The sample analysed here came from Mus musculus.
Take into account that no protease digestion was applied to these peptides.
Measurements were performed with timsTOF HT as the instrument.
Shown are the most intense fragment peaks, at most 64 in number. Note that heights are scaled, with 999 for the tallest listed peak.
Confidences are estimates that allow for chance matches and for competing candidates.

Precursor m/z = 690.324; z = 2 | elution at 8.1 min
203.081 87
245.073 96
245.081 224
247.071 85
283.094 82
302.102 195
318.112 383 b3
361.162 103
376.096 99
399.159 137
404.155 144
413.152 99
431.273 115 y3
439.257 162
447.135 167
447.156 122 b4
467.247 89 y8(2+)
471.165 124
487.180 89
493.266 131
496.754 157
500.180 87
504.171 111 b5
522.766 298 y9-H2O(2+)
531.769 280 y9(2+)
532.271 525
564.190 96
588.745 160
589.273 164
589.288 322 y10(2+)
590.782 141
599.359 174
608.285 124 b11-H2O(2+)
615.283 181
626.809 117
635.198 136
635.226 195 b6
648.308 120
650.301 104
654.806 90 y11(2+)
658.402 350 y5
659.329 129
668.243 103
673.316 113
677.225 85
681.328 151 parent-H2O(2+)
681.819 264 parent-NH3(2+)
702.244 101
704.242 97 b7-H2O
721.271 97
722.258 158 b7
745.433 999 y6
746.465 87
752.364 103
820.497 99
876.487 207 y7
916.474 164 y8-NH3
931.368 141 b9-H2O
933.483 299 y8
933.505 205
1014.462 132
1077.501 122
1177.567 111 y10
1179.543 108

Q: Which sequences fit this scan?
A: AMDEGMSQVRKQ
Probability correct: 0.99

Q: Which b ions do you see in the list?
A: b3, b4, b5, b6 and b7.